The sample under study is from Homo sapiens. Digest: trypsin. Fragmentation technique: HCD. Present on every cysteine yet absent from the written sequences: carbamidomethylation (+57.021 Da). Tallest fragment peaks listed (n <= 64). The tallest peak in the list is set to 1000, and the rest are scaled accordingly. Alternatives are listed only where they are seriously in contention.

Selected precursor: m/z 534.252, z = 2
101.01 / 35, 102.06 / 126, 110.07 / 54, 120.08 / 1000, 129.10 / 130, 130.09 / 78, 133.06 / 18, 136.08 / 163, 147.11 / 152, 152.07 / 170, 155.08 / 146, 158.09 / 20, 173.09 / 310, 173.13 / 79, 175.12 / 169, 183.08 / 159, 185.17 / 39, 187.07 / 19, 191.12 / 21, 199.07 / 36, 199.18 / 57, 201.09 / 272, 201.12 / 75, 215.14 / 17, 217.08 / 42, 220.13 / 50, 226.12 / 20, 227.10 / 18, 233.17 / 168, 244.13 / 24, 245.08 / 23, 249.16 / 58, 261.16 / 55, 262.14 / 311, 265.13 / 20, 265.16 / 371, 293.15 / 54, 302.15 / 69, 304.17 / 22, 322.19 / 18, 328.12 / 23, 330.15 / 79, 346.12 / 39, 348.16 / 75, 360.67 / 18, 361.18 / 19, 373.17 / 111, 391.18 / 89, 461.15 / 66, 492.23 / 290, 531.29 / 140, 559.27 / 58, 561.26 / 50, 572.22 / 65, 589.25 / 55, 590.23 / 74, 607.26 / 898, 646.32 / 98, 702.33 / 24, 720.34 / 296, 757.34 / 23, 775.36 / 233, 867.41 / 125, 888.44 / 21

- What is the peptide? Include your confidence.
  EAFLN[+0.9840]TEDK (confidence 0.99)

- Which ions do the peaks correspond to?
  imm F = 120.08, y5+ = 607.26, y2+ = 262.14, a2+ = 173.09, y6+ = 720.34, y4+ = 492.23, b2+ = 201.09, internal-FL-CO = 233.17, b2-H2O+ = 183.08, y1+ = 147.11, y1-H2O+ = 129.10, a1+ = 102.06, y7+ = 867.41, y3-H2O+ = 373.17, y3+ = 391.18, b3-H2O+ = 330.15, y1-NH3+ = 130.09, b3+ = 348.16, y5-NH3+ = 590.23, internal-N[+0.9840]TED = 461.15, internal-FL = 261.16, y5-H2O+ = 589.25, internal-N[+0.9840]T = 217.08, internal-N[+0.9840]TE = 346.12, internal-N[+0.9840]T-H2O = 199.07, y2-H2O+ = 244.13, y6-H2O+ = 702.33, internal-ED = 245.08, internal-N[+0.9840]TE-H2O = 328.12, y6++ = 360.67

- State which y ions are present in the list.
  y1, y2, y3, y4, y5, y6 and y7.

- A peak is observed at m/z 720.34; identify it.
  The ion at m/z 720.34 is y6+, corresponding to the last 6 residues (LNTEDK), charge 1+.

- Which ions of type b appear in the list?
  b2 and b3.